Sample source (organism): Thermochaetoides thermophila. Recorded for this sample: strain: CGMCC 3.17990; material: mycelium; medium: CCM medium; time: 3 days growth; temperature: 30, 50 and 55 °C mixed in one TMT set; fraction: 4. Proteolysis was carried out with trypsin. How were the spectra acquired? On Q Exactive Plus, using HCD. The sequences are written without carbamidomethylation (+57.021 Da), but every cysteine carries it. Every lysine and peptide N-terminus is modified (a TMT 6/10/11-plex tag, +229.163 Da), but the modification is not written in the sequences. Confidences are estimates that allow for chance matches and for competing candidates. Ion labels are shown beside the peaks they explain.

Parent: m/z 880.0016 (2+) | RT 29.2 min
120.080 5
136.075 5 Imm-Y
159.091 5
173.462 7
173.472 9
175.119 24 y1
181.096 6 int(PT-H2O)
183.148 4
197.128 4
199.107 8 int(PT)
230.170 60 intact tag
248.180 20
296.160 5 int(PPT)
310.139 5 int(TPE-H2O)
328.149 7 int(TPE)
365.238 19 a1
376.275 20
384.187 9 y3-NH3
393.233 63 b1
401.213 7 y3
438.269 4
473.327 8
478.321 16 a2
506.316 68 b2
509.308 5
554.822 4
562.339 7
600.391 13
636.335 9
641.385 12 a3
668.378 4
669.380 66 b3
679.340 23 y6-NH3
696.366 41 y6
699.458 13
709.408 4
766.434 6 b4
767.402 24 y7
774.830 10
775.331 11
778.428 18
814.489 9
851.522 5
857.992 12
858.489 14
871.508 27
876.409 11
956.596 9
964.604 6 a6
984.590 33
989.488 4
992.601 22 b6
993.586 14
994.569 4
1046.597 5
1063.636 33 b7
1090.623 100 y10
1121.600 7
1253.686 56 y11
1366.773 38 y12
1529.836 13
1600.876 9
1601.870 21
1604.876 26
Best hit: YIYPLIAPPTPER
Reliability: 0.99
Modifications: only the fixed ones; Formula: C82[13C]4H132N17[15N]O21; Calculated monoisotopic mass: 1757.9919 Da; Precursor mass error: -1.8 ppm; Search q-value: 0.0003; Organism: Chaetomium thermophilum; Observed mass: 1757.989 Da; Residues the ladder does not order: P8-T10, P11-E12